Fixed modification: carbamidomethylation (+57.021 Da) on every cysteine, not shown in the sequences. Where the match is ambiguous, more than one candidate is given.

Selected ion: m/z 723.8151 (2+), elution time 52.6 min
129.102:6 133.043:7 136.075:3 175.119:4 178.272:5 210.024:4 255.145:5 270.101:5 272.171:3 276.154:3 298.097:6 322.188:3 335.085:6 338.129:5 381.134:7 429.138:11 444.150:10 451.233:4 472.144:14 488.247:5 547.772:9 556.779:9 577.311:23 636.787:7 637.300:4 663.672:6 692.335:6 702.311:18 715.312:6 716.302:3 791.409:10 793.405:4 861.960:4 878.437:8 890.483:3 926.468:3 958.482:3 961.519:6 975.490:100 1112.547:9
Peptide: [Carbamyl]-MCHPSVDGFTPR, strong, 90%
Modifications: carbamylation on the N-terminus
Formula: C60H91N19O19S2
Monoisotopic mass: 1445.6180 Da
Mass error: -1.6 ppm
Share of listed intensity explained: 71%
From protein: Carbamoyl-phosphate synthase [ammonia], mitochondrial (Cps1, Q8C196)
Organism: Mus musculus
Observed mass: 1445.616 Da
Stretches of unproven order: G8-T10
What each peak is: 975.49 -> y9; 577.31 -> y5; 472.14 -> b3; 444.15 -> a3; 791.41 -> y7; 556.78 -> y10(2+); 547.77 -> y10-H2O(2+); 1112.55 -> y10; 878.44 -> y8; 133.04 -> Imm-C(cam); 636.79 -> y11(2+); 298.10 -> internal CH; 335.09 -> b2; 715.31 -> parent-NH3(2+); 692.34 -> y6; 270.10 -> internal CH-CO; 488.25 -> y9(2+); 255.15 -> y2-NH3; 175.12 -> y1; 272.17 -> y2

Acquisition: The biological source of the sample is Mus musculus. Recorded for this sample: material: liver; time: adult; extract: 80S ribosome (monosome) proteins. Proteins were proteolysed with trypsin. The fragmentation method was HCD, and the measurements were made on Orbitrap Fusion Lumos.